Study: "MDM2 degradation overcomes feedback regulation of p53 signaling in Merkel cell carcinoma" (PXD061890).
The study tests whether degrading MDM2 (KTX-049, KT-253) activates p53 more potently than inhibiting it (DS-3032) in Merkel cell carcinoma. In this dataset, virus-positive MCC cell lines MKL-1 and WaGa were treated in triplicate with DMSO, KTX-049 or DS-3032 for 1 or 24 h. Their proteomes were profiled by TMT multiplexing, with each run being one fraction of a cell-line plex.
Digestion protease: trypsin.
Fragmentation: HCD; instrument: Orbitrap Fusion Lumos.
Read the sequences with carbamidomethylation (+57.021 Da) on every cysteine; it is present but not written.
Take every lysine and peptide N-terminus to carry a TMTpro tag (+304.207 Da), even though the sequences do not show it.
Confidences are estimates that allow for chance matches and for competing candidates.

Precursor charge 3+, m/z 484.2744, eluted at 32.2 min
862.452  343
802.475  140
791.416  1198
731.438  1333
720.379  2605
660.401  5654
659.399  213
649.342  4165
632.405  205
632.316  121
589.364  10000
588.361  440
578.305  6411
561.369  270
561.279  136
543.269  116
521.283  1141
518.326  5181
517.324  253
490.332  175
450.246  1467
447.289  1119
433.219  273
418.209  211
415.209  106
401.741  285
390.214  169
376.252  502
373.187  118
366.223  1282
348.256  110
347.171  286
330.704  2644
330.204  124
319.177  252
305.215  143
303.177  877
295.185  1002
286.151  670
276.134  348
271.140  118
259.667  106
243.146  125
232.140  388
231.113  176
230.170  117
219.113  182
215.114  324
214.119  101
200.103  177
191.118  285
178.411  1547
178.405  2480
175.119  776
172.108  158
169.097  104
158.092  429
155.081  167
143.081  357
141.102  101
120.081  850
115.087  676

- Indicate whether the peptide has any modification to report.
  Nope.

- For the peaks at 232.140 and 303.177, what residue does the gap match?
  Delta = 71.037; match: alanine (A) (residue mass 71.037).

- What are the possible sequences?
  AAAAAAAAGAFAGR
Est. probability: 0.99
Other contenders: none close

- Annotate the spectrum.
  175.119: y1, 232.140: y2, 303.177: y3, 450.246: y4, 521.283: y5, 578.305: y6, 649.342: y7, 720.379: y8, 791.416: y9, 862.452: y10, 376.252: b1, 447.289: b2, 518.326: b3, 589.364: b4, 660.401: b5, 731.438: b6, 802.475: b7, 158.092: y1-NH3, 215.114: y2-NH3, 286.151: y3-NH3, 433.219: y4-NH3, 561.279: y6-NH3, 632.316: y7-NH3, 348.256: a1, 490.332: a3, 561.369: a4, 632.405: a5, 115.087: internal AA-CO, 143.081: internal AA, 191.118: internal AF-CO, 200.103: internal AAG, 214.119: internal AAA, 219.113: internal AF, 271.140: internal AAAG, 276.134: internal GAF, 347.171: internal AGAF, 120.081: F immonium, 305.215: whole tag

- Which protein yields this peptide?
  Solute carrier family 15 member 4 (SLC15A4, Q8N697), residues 20 to 33.

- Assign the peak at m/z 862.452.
  The peak at m/z 862.452 is y10: the last 10 residues (AAAAGAFAGR), charge 1+.

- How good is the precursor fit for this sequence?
  The computed m/z is 484.2744; the error is therefore 0.0 ppm.

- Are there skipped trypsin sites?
  No missed sites.